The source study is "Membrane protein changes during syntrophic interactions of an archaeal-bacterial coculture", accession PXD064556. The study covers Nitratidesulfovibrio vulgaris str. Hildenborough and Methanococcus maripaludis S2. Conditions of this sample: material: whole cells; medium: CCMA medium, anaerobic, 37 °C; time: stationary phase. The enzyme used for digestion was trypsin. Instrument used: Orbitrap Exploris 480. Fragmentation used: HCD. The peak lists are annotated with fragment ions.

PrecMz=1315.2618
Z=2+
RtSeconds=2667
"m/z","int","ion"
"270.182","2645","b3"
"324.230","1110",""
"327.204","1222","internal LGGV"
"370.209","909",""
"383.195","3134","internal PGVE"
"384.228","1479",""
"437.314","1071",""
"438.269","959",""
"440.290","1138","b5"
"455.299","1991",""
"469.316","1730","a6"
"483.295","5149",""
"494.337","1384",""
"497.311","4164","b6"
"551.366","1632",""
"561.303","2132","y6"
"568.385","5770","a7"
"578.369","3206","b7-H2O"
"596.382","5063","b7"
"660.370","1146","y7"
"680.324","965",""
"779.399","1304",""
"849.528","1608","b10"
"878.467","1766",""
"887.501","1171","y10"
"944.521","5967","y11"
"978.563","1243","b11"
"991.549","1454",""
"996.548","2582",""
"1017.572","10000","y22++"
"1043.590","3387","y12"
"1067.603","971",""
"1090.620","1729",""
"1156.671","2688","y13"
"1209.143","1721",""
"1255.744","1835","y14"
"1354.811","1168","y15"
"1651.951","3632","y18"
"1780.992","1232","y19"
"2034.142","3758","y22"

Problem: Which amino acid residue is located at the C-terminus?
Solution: K = lysine.

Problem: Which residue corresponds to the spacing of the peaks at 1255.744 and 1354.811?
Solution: The gap comes to 99.067. The residue that fits is valine (V), residue mass 99.068.

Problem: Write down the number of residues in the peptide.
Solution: Length: 29 residues.

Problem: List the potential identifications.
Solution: GVLLGGVPGVEPAEVVIVGGGIVGTNAAK
Estimated confidence: high